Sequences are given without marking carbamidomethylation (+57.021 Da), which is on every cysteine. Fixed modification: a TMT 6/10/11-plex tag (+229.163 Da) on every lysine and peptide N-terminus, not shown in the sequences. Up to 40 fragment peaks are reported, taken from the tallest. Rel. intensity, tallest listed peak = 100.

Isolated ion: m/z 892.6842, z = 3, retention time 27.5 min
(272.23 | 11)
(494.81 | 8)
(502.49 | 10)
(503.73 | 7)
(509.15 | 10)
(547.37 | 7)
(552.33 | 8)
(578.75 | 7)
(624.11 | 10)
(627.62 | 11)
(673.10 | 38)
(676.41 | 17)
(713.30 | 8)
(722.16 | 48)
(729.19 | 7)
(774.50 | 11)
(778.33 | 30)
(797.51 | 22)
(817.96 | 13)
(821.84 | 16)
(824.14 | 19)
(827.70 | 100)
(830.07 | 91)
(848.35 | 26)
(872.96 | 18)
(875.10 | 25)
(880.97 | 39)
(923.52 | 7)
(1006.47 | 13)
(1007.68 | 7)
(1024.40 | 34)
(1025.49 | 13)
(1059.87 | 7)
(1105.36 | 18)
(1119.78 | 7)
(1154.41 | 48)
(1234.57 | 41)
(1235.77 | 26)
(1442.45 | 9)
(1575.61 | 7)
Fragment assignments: 272.23 -> y2, 774.50 -> y6, 1442.45 -> y11, 547.37 -> b3, 923.52 -> b6, 1024.40 -> b7, 1234.57 -> b9, 1575.61 -> b12, 1119.78 -> b17++, 502.49 -> y8-H3PO4++, 729.19 -> y12-H3PO4++, 817.96 -> y13-H2O++, 1006.47 -> b7-H2O, 1154.41 -> b18-H3PO4++, 673.10 -> y10++ or y11-H3PO4++, 676.41 -> b4 or y6-H3PO4, 722.16 -> y11++ or b11-H2O++, 778.33 -> y12++ or y19+++, 1025.49 -> b7 M+1, 1235.77 -> b9 M+1
Leading candidate: DMAECSTPLPEDCS(+79.97)PTHS(+79.97)PR [0.90]
Elemental formula: C99[13C]4H165N28[15N]O44P2S3 | Theoretical neutral mass: 2675.0307 Da | Intensity explained: 46% | Backbone bonds with an ion: 8 of 19 | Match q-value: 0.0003 | Source protein: A-kinase anchor protein 13 (AKAP13, Q12802) | Residues: 2385-2404 | Measured neutral mass: 2675.031 Da

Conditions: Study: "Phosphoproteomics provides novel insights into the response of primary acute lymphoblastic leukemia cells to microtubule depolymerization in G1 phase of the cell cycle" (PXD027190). Material from Homo sapiens was analysed. Sample details: strain: ALL-5 primary acute lymphoblastic leukemia cells; material: cells (G1 phase, elutriated); health: acute lymphoblastic leukemia; medium: Iscove's Modified Dulbecco's Medium with supplements; extract: phosphopeptide enriched (TiO2 and Fe-NTA). Enzyme used for proteolysis: trypsin. Measurements were performed with Orbitrap Fusion Lumos as the instrument. Fragment tolerance: 0.5 m/z.